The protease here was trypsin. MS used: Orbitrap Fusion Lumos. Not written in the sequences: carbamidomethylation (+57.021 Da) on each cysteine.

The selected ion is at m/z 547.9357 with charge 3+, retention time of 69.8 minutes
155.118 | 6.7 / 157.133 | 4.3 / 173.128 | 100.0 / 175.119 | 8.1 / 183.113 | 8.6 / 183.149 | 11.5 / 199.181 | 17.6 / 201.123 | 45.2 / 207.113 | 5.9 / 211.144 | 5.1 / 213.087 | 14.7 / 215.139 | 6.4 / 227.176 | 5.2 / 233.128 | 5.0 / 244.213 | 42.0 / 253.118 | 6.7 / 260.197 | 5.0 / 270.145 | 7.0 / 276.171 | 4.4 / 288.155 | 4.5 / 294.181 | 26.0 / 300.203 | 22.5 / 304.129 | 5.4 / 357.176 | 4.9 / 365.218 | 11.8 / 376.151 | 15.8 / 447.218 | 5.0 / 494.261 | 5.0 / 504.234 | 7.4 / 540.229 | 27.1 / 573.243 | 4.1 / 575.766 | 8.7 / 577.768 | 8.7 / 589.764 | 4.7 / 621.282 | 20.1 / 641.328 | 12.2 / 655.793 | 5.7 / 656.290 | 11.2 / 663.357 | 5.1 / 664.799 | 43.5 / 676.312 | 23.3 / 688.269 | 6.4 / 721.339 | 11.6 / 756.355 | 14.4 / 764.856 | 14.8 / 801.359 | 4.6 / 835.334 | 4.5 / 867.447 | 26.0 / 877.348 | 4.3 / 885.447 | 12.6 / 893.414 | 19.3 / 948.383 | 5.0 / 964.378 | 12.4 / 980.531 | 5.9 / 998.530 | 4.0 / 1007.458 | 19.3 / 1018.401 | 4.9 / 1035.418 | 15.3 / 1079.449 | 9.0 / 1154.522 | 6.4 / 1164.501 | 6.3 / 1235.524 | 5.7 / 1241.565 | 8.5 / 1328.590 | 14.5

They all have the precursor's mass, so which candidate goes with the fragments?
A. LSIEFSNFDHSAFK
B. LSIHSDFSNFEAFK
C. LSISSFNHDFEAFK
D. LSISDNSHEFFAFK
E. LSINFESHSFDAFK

Result: C, LSISSFNHDFEAFK.

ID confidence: confident
Annotation: [(173.128, "a2+"), (201.123, "b2+"), (664.799, "y11++"), (294.181, "y2+"), (621.282, "y10++"), (893.414, "y7+"), (1007.458, "y8+"), (764.856, "y13++"), (1328.590, "y11+"), (756.355, "y6+"), (641.328, "y5+"), (365.218, "y3+"), (721.339, "y12++"), (656.290, "y11-NH3++"), (577.768, "y9++"), (183.113, "y3++"), (1241.565, "y10+"), (504.234, "y8++"), (270.145, "int(SIS-H2O)"), (1154.522, "y9+"), (655.793, "y11-H2O++"), (494.261, "y4+"), (288.155, "int(SIS)"), (276.171, "y2-H2O+")]